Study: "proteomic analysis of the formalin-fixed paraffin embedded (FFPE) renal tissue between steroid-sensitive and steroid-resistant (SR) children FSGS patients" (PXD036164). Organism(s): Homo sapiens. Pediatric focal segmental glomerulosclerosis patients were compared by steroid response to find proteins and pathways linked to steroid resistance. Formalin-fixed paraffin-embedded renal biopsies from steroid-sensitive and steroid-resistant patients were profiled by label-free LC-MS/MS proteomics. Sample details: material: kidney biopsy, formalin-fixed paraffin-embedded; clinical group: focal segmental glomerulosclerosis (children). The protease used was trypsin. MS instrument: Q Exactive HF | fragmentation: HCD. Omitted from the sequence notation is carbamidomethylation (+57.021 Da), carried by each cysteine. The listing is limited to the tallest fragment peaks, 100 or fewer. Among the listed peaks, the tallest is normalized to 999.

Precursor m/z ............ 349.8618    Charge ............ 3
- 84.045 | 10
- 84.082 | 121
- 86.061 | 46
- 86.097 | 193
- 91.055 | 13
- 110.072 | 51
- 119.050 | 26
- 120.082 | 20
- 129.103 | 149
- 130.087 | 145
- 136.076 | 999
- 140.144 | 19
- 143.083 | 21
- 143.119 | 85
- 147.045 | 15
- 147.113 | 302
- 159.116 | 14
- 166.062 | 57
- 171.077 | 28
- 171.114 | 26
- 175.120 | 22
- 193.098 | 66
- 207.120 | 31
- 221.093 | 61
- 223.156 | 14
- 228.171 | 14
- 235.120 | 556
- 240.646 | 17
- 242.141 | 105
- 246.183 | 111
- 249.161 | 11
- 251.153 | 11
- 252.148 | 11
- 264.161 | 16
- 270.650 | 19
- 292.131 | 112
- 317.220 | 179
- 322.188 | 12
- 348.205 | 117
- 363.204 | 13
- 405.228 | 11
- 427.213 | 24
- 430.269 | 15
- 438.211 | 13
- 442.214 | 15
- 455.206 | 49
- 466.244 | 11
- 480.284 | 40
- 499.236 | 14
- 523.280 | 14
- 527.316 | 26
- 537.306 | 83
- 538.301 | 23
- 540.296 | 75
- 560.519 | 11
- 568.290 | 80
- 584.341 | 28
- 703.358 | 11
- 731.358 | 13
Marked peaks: 136.076: imm(Y); 235.120: b2; 147.113: y1; 86.097: imm(L/I); 317.220: y3; 129.103: y1-H2O; 130.087: y1-NH3; 84.082: imm(K-NH3); 348.205: b3; 292.131: int GYA; 246.183: y2; 143.119: int AV-CO; 537.306: y5; 568.290: b5; 540.296: a5; 193.098: int YG-CO; 221.093: int YG; 110.072: imm(H); 480.284: y4; 171.114: int AV; 240.646: y4++; 228.171: y2-H2O; 159.116: y3++; 223.156: int HI-CO; 731.358: b6; 703.358: a6; 251.153: int HI
Plausible peptides: {"PHIYGYAVK": 0.99}
Modified residues: none
Elemental formula: C51H74N12O12
Monoisotopic mass: 1046.5549 Da
Error: +8.2 ppm
Bonds covered: 7 of 8
Organism: Homo sapiens
Neutral mass: 1046.564 Da